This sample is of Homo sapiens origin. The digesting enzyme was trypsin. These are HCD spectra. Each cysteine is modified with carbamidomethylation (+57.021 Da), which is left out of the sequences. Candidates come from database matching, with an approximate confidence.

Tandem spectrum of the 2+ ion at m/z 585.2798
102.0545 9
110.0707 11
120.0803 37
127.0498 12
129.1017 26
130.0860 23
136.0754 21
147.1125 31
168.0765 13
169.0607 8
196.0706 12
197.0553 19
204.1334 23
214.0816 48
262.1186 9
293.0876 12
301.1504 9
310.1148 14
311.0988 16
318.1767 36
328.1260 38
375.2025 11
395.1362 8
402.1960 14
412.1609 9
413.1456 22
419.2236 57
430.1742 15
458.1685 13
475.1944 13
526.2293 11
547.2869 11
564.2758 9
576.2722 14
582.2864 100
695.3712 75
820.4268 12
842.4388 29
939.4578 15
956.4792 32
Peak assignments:
y1 147.1125
y2 204.1334
y3 318.1767
y4 419.2236
y5 582.2864
y6 695.3712
y7 842.4388
y8 956.4792
b2 214.0816
b3 328.1260
b4 475.1944
y1-H2O 129.1017
y1-NH3 130.0860
y3-NH3 301.1504
y4-NH3 402.1960
y5-H2O 564.2758
y8-NH3 939.4578
b2-H2O 196.0706
b2-NH3 197.0553
b3-H2O 310.1148
b3-NH3 311.0988
b4-NH3 458.1685
parent-H2O++ 576.2722
internal NF 262.1186
internal NFL 375.2025
imm F 120.0803
imm Y 136.0754
Call: (ac)-GNNFLYTNGK [99%]
Modifications: acetylation on the N-terminus | Intensity explained: 83% | Bonds covered: 8 of 9 | From protein: WD repeat-containing protein 1 (WDR1, O75083) | Organism: Homo sapiens | Stretches of unproven order: G1-N2